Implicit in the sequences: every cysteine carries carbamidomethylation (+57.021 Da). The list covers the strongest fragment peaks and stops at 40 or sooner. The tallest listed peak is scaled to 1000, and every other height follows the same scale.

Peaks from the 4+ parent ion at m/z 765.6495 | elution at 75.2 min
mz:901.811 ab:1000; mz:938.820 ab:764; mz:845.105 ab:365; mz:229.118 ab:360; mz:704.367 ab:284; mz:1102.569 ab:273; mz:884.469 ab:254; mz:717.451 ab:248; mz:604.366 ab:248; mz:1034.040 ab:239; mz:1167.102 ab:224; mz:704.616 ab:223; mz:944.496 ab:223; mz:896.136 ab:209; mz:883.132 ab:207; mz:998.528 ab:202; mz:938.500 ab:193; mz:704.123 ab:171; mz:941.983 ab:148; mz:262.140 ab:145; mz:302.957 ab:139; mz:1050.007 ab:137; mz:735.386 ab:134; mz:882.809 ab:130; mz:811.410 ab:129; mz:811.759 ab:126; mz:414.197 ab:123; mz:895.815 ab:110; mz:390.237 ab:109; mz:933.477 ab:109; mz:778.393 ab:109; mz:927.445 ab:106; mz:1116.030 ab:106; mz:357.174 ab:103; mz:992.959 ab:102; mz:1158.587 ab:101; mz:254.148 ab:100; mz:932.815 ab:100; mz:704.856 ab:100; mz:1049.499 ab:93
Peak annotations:
mz,ion
262.140,y2 +DK
390.237,y3 +K
604.366,y5 +TL
717.451,y6 +L
884.469,y15 2+
941.983,y16 2+ +D
998.528,y17 2+ +I
1034.040,y18 2+ +A
1102.569,y19 2+ +H
735.386,y19 3+
1167.102,y20 2+ +E
778.393,y20 3+
811.410,y21 3+ +V
845.105,y22 3+ +T
882.809,y23 3+ +L
901.811,y24 3+ +G
944.496,y25 3+ +Q
229.118,b2 +DL
357.174,b3 +Q
414.197,b4 +G
1050.007,b19 2+
933.477,b25 3+
1158.587,y20-NH3 2+
ID: DLQGLTVEHAIDSFREGETMILTLKDK [near certain, 99%]
Modified residues: none | Chemical formula: C133H219N35O45S | Bond coverage: 16 of 26 | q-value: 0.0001 | Protein match: U4/U6.U5 tri-snRNP-associated protein 1 (SART1, O43290) | Neutral mass: 3058.569 Da | Residues the ladder does not order: D1-L2, S13-T19, M20-I21, T23-L24, D26-K27

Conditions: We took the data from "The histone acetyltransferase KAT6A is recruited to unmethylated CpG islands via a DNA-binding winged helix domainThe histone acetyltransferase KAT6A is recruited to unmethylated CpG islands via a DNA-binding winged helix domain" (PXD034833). The sample comes from Homo sapiens. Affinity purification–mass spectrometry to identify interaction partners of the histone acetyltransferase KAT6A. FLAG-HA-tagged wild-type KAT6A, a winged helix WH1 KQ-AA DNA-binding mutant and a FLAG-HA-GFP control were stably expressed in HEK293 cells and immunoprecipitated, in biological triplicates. Recorded for this sample: strain: HEK293; material: cells; extract: FLAG immunoprecipitation. enzyme=trypsin. MS instrument: Q Exactive HF | fragmentation: HCD.